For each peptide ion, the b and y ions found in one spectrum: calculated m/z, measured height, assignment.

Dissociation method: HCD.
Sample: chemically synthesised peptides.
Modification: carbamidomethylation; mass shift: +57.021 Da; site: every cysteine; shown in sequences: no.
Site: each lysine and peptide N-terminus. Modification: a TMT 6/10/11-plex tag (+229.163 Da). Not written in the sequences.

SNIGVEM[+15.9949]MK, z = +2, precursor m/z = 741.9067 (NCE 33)
(317.202,60) <b1>
(376.276,80) <y1>
(431.245,100) <b2>
(544.329,80) <b3>
(601.351,60) <b4>
(700.419,60) <b5>
(829.462,60) <b6>
(939.484,20) <y6>

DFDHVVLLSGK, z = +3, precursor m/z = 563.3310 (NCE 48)
(345.197,15) <b1>
(372.679,57) <b4²⁺>
(376.276,7) <y1>
(422.214,4) <b5²⁺>
(433.297,13) <y2>
(492.266,8) <b2>
(520.329,22) <y3>
(607.292,100) <b3>
(633.413,8) <y4>
(744.351,13) <b4>
(746.497,3) <y5>
(845.566,1) <y6>

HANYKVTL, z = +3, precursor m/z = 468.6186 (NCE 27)
(132.102,7) <y1>
(233.150,43) <y2>
(276.658,43) <b3²⁺>
(332.218,3) <y3>
(367.229,13) <b1>
(438.266,10) <b2>
(536.819,100) <b5²⁺>
(552.309,13) <b3>
(586.353,63) <b6²⁺>
(636.877,10) <b7²⁺>
(689.476,7) <y4>

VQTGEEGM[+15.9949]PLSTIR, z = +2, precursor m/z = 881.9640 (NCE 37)
(175.119,62) <y1>
(288.203,16) <y2>
(329.239,100) <b1>
(389.251,14) <y3>
(457.297,63) <b2>
(476.283,15) <y4>
(558.345,20) <b3>
(615.366,16) <b4>
(686.420,43) <y6>
(744.409,40) <b5>
(890.476,6) <y8>
(930.473,55) <b7>
(1077.508,15) <b8>

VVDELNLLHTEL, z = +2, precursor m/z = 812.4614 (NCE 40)
(329.239,20) <b1>
(428.307,13) <b2>
(499.251,6) <y4>
(543.334,39) <b3>
(631.869,1) <b9²⁺>
(672.377,55) <b4>
(785.461,42) <b5>
(899.504,100) <b6>
(1012.588,37) <b7>
(1125.672,11) <b8>